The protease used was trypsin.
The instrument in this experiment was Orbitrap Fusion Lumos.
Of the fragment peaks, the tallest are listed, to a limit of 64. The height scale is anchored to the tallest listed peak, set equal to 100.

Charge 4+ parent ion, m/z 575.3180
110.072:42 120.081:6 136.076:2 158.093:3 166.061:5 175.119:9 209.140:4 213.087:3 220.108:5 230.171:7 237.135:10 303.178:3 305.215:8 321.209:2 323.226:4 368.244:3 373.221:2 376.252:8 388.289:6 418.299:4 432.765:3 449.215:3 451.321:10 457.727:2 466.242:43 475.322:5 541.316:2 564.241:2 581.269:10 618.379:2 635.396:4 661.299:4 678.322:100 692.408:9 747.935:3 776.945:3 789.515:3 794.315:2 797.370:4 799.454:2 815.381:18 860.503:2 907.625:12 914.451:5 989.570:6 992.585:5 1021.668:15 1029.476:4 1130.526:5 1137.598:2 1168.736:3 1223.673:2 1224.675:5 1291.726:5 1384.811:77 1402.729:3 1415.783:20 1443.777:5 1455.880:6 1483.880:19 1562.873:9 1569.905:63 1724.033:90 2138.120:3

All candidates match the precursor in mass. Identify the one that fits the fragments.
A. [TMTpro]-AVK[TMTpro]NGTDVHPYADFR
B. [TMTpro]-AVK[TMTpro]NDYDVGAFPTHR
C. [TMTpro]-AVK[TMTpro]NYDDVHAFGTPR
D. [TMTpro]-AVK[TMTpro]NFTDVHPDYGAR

D - [TMTpro]-AVK[TMTpro]NFTDVHPDYGAR.

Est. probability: 0.99
Peaks accounted for:
110.072 → immonium H
120.081 → immonium F
136.076 → immonium Y
158.093 → y(1)-NH3
175.119 → y(1)
209.140 → internal VH-CO
213.087 → internal PD
237.135 → internal VH
303.178 → y(3)
305.215 → cleaved tag
376.252 → b(1)
449.215 → y(4)-NH3
457.727 → y(8)++
466.242 → y(4)
475.322 → b(2)
564.241 → y(5)-NH3
581.269 → y(5)
635.396 → b(6)++
661.299 → y(6)-NH3
678.322 → y(6)
797.370 → y(7)-H2O
815.381 → y(7)
907.625 → b(3)
914.451 → y(8)
1021.668 → b(4)
1029.476 → y(9)
1130.526 → y(10)
1168.736 → b(5)
1384.811 → b(7)
1455.880 → a(8)
1483.880 → b(8)